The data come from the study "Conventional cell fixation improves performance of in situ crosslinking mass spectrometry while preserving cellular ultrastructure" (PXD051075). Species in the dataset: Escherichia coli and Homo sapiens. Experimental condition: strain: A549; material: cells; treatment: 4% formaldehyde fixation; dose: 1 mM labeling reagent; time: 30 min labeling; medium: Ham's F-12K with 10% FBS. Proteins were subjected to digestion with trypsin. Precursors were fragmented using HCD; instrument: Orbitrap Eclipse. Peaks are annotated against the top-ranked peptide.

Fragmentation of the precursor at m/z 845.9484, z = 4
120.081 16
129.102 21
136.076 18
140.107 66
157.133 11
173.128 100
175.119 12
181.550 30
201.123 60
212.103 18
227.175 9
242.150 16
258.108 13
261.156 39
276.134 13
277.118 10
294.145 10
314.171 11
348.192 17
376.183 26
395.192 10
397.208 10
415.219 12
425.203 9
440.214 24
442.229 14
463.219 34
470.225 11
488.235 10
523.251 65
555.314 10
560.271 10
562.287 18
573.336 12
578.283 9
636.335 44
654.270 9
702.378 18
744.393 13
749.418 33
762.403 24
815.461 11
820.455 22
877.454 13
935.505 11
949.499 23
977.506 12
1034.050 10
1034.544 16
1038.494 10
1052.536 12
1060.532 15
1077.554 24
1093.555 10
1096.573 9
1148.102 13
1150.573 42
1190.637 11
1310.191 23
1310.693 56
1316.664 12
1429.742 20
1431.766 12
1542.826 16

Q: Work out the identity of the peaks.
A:
120.081  imm F
129.102  y1-H2O
136.076  imm Y
173.128  a2
201.123  b2
212.103  int. PN
227.175  int. LL
242.150  int. QL
258.108  int. EQ
261.156  y2
314.171  int. EAL
348.192  int. YK(+56.03)
376.183  y3
397.208  b4-H2O
415.219  b4
440.214  int. PNLD
442.229  int. IQEA
463.219  int. DYK(+56.03)
523.251  y4
560.271  b5-H2O
562.287  int. VDYK(+56.03)
578.283  b5
636.335  y5
744.393  b6-H2O
749.418  y6
762.403  b6
820.455  y7
949.499  y8
977.506  y16(2+)
1034.050  y17(2+)
1034.544  y17(2+)+i
1060.532  y9-NH3
1077.554  y9
1148.102  y19(2+)
1190.637  y10
1310.191  y22(2+)
1310.693  y22(2+)+i

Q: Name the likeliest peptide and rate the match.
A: SIVDYK(+56.03)PNLDLLEQQHQLIQEALIFDNK (90%)

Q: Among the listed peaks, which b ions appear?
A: b2, b4, b5 and b6.

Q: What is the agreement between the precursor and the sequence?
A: m/z calculated: 845.9489. Resulting error: -0.6 ppm.

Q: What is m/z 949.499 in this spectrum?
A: The ion y8 accounts for m/z 949.499: the last 8 residues (EALIFDNK), charge 1+.